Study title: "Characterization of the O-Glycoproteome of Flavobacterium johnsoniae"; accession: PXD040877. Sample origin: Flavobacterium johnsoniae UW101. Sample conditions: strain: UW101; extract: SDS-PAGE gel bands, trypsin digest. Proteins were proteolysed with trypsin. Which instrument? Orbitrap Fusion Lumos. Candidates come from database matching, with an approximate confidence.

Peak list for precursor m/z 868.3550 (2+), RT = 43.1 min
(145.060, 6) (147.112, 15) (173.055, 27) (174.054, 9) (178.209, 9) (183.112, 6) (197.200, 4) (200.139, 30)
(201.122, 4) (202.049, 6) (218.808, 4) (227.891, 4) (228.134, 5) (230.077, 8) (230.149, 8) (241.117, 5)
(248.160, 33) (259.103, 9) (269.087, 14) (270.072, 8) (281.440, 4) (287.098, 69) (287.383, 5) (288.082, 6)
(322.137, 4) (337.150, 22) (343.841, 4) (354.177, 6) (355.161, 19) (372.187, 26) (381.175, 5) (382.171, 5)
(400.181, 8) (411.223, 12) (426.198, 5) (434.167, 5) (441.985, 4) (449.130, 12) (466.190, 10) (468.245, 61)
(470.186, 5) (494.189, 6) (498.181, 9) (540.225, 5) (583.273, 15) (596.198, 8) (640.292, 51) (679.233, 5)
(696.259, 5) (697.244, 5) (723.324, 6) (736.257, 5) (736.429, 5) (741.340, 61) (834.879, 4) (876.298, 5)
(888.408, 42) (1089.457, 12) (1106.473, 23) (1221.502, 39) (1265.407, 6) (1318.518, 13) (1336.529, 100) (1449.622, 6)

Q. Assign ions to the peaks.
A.
m/z 147.112: y1
m/z 248.160: y2
m/z 411.223: y3
m/z 468.245: y4
m/z 583.273: y5
m/z 640.292: y6
m/z 741.340: y7
m/z 888.408: y8
m/z 1106.473: y9
m/z 1221.502: y10
m/z 1336.529: y11
m/z 1449.622: y12
m/z 173.055: b2
m/z 287.098: b3
m/z 400.181: b4
m/z 230.149: y2-H2O
m/z 723.324: y7-H2O
m/z 1089.457: y9-NH3
m/z 1318.518: y11-H2O
m/z 269.087: b3-H2O
m/z 270.072: b3-NH3
m/z 382.171: b4-H2O
m/z 498.181: b5-NH3
m/z 145.060: a2
m/z 259.103: a3
m/z 372.187: a4
m/z 200.139: int. NI-CO
m/z 228.134: int. NI
m/z 230.077: int. DN
m/z 322.137: int. GYT
m/z 449.130: int. DDW[+31.9898]
m/z 596.198: int. DDW[+31.9898]F

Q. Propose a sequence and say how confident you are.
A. GDNIDDW[+31.9898]FTGDGYTK (fairly high)

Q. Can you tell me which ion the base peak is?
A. The peak at m/z 1336.529 is y11: the last 11 residues (DDWFTGDGYTK), charge 1+.

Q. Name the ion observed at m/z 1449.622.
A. It is y12 at m/z 1449.622: the last 12 residues (IDDWFTGDGYTK), charge 1+.

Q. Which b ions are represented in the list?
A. b2, b3 and b4.